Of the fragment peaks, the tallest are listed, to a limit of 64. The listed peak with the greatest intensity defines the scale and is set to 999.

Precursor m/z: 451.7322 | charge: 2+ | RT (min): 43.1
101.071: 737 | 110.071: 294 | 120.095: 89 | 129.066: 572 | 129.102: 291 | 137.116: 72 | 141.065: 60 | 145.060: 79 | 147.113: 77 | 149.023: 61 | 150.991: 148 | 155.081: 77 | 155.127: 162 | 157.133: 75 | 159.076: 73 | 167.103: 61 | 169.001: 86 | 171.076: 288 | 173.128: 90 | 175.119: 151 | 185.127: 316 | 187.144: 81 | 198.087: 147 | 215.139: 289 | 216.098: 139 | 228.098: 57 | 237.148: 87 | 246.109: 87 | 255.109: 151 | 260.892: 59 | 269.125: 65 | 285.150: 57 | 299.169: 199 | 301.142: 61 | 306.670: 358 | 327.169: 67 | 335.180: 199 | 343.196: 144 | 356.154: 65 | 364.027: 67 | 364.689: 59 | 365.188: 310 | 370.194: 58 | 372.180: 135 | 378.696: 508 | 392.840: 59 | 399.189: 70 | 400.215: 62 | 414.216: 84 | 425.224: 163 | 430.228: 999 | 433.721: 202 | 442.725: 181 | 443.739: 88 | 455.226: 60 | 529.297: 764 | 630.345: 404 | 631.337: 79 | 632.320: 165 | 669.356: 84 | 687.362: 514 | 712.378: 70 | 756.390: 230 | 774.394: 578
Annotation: no ion series assigned
Best candidate: no peptide assigned

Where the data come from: Sample origin: Homo sapiens. Sample conditions: material: breast tumour tissue (FFPE) spiked with super-SILAC mix. Proteolysis was carried out with trypsin. Fragmentation used: HCD.